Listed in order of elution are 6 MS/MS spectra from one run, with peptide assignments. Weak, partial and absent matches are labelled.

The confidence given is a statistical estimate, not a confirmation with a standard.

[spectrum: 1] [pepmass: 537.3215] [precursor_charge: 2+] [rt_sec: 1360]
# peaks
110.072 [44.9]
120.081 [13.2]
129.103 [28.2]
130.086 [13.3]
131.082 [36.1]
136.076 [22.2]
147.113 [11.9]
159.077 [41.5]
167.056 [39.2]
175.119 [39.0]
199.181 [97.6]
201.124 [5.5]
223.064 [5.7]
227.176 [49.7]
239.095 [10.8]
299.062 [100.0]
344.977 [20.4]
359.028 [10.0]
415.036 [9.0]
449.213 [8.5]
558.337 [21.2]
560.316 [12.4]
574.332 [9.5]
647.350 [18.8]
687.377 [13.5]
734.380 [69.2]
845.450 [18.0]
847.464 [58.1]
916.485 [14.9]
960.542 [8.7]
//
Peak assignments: y1 175.119; y4 560.316; y5 647.350; y6 734.380; y7 847.464; y8 960.542; b2 227.176; a2 199.181; SA-CO internal 131.082; SA internal 159.077; LS internal 201.124
Shortlist:
#1 ILLSSAK[Carbamidomethyl]ER (prob. 40%)
#2 ILLSSAKE[Carbamidomethyl]R (prob. 30%)
#3 another sequence or form (prob. 30%)
Too few site-determining ions to place the modification firmly.

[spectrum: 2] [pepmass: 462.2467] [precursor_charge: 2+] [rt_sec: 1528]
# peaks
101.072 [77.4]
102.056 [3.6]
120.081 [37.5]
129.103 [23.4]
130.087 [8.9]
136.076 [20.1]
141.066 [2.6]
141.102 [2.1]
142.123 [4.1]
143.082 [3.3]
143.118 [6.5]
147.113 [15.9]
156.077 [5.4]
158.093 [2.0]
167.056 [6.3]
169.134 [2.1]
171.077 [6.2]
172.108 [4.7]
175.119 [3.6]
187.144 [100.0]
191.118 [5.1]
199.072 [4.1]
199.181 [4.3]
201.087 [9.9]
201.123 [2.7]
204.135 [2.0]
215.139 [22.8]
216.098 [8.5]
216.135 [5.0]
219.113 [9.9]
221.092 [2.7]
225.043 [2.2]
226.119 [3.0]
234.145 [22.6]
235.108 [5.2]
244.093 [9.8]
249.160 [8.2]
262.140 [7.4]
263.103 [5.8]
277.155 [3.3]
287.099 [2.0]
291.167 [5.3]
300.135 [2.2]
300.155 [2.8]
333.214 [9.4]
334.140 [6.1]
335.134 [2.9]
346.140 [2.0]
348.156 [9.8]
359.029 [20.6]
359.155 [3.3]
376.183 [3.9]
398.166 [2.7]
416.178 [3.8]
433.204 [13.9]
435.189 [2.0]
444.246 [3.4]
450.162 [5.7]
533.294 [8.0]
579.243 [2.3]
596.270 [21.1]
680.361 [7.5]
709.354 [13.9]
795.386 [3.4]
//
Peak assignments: y1 147.113; y2 262.140; y3 376.183; y4 433.204; y5 596.270; y6 709.354; b2 215.139; y1-H2O 129.103; y1-NH3 130.087; y3-NH3 359.155; y4-NH3 416.178; y5-NH3 579.243; a2 187.144; GNN[Deamidated] internal 287.099; YGN internal 335.134; YGNN[Deamidated] internal 450.162; imm. Y 136.076
Shortlist:
#1 TLIYGNN[Deamidated]K (prob. 90%)
#2 TLIYGDNK (prob. 10%)
The fragments do not clearly separate these candidates.
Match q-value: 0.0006

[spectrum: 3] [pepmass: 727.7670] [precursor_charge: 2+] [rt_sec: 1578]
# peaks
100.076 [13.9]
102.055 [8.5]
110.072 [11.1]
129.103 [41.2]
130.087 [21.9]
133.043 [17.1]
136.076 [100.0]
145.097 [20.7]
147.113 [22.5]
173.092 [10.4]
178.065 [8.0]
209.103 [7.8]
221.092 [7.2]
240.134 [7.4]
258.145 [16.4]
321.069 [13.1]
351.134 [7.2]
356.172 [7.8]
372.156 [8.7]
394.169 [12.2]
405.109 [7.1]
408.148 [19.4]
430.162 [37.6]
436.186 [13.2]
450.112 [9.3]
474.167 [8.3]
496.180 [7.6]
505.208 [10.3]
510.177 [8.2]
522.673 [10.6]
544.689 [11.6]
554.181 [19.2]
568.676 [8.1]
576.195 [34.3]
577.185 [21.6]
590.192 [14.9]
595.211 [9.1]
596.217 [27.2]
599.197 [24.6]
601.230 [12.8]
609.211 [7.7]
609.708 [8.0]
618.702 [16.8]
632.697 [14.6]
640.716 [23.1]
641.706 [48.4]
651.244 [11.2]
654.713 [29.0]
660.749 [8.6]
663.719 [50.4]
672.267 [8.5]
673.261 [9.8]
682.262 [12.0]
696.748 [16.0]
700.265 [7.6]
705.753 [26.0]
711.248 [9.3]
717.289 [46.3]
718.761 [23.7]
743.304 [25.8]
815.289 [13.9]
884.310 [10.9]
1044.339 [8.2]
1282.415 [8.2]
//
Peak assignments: y1 147.113; y3 436.186; y4 596.217; y5 711.248; b2 173.092; y1-H2O 129.103; y1-NH3 130.087; y2-H2O 258.145; y8-H2O 1044.339; y8-H2O^2 522.673; a2 145.097; parent-H2O^2 718.761; C[Carbamidomethyl]C[Carbamidomethyl]E internal 450.112; imm. E 102.055; imm. C(cam) 133.043; imm. Y 136.076
Shortlist:
#1 ATYGELADC[Carbamidomethyl]C[Carbamidomethyl]EK with a calcium ion in place of two protons (+37.947 Da) (unlocalised) (prob. 90%)
Organism: Equus caballus

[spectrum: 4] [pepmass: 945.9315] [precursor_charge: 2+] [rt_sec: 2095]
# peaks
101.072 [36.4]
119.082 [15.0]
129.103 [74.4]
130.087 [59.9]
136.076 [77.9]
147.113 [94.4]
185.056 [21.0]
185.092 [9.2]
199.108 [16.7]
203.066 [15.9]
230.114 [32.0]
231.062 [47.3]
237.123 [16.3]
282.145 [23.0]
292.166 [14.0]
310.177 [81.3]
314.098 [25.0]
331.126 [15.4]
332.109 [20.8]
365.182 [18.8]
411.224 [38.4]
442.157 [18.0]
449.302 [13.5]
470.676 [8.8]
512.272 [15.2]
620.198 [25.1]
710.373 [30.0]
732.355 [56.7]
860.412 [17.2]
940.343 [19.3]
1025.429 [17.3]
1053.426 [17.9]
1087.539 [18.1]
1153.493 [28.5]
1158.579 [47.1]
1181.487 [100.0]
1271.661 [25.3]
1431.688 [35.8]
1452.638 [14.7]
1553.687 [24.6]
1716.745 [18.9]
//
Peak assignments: none
Shortlist: unknown

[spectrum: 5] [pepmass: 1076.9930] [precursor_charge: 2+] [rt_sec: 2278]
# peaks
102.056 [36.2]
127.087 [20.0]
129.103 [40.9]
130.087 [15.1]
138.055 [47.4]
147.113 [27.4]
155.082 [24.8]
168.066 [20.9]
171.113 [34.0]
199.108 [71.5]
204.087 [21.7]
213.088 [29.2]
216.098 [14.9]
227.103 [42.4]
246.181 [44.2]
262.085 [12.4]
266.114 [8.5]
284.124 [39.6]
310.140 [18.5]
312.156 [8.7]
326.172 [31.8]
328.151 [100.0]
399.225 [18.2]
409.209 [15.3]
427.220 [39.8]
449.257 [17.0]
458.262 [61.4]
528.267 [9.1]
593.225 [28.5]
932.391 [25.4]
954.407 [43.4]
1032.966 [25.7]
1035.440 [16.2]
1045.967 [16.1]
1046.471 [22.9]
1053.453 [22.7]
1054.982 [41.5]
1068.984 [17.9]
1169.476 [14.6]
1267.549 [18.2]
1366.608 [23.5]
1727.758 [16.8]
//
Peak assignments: y1 147.113; y2 246.181; y4 458.262; y9 1053.453; y11 1267.549; y12 1366.608; b2 199.108; b3 328.151; b4 427.220; b5 528.267; y1-H2O 129.103; y1-NH3 130.087; y9-H2O 1035.440; b3-H2O 310.140; b4-H2O 409.209; a2 171.113; a4 399.225; PD internal 213.088; SQ internal 216.098; PE internal 227.103; TC[Carbamidomethyl] internal 262.085; PDV internal 312.156; PEV internal 326.172; imm. E 102.056
Shortlist:
#1 TPEVTC[Carbamidomethyl]VVVDVSQENPDVK + a calcium ion in place of two protons (+37.947 Da) (site open) (prob. 90%)

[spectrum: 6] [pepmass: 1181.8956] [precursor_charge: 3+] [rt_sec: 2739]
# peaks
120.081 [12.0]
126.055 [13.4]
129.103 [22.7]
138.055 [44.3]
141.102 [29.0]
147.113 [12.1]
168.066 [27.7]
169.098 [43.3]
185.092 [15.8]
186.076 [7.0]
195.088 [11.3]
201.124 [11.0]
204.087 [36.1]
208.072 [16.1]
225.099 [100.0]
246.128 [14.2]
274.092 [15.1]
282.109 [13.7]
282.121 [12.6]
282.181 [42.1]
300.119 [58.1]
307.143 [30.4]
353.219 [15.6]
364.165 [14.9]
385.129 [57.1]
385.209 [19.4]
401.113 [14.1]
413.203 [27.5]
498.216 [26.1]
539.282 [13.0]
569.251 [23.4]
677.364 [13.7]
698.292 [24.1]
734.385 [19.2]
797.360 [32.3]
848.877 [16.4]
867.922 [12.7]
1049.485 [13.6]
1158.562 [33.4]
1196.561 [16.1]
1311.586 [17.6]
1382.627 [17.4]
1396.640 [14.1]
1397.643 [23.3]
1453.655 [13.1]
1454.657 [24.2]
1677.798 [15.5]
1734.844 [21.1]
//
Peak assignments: y1 147.113; y2 307.143; y5 734.385; y8 1049.485; y9 1196.561; y10 1311.586; y11 1382.627; y12 1453.655; y15 1734.844; y15^2 867.922; b2 225.099; b3 385.129; b4 498.216; b5 569.251; b6 698.292; b7 797.360; b12 1397.643; b15^2 848.877; y1-H2O 129.103; b26-H2O^2 1396.640; PA-CO internal 141.102; PA internal 169.098; PS internal 185.092; PSD-H2O internal 282.109; LPA internal 282.181; PSD internal 300.119; PALA internal 353.219; DLPS internal 413.203; PALAAD internal 539.282; imm. F 120.081
Shortlist:
#1 SHC[Carbamidomethyl]IAEVKEDDLPSDLPALAADFAEDK[Carbamidomethyl]EIC[Carbamidomethyl]K (prob. 25%)
#2 SHC[Carbamidomethyl]IAEVKEDDLPSDLPALAADFAE[Carbamidomethyl]DKEIC[Carbamidomethyl]K (prob. 20%)
#3 SHC[Carbamidomethyl]IAEVKEDDLPSDLPALAADFAEDKE[Carbamidomethyl]IC[Carbamidomethyl]K (prob. 15%)
#4 SHC[Carbamidomethyl]IAEVKEDDLPSDLPALAADFAED[Carbamidomethyl]KEIC[Carbamidomethyl]K (prob. 10%)
#5 another sequence or form (prob. 30%)
Too few site-determining ions to place the modification firmly.

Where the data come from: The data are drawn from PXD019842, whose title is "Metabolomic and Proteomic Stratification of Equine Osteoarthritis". The sample was prepared from Equus caballus. Sample conditions: material: synovial fluid; extract: native (no depletion). The proteins were cleaved with trypsin. Measurements were performed with Q Exactive as the instrument.